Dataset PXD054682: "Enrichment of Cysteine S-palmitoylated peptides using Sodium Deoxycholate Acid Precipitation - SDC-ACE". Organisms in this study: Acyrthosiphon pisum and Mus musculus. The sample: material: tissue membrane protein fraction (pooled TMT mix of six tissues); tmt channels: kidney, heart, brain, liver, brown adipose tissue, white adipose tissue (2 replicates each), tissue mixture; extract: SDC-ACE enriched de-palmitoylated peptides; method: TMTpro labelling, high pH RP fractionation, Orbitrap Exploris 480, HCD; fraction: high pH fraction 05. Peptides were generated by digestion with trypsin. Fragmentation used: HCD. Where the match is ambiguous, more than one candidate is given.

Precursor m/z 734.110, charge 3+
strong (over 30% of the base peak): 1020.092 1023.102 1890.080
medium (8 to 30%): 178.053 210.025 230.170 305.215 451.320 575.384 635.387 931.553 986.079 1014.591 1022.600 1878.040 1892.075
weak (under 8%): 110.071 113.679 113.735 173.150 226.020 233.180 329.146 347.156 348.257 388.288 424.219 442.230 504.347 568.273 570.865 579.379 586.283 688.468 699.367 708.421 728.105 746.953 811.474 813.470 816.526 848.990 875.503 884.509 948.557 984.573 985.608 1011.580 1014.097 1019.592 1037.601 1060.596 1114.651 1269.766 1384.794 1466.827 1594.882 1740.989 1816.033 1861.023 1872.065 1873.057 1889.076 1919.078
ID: K[TMTpro]AALQDEK[TMTpro]EQK[TMTpro] - 0.80 or [TMTpro]-KAALQDEK[TMTpro]EQK[TMTpro] - 0.15
Protein: Cytochrome P450 4B1 (Cyp4b1, Q64462); Location: 265-275; Organism: Mus musculus; Neutral mass: 2199.308 Da
Fragment annotation, taking the likeliest candidate:
931.553: b6
305.215: tag ion
451.320: y1
635.387: y5^2+
575.384: b3
579.379: y2
708.421: y3
688.468: b4
811.474: b9^2+
504.347: b2
1060.596: b7
875.503: b10^2+
816.526: b5
884.509: y10^2+
746.953: b8^2+
848.990: y9^2+
570.865: y4^2+
728.105: prec-H2O^3+
1384.794: y6
1269.766: y5
813.470: y8^2+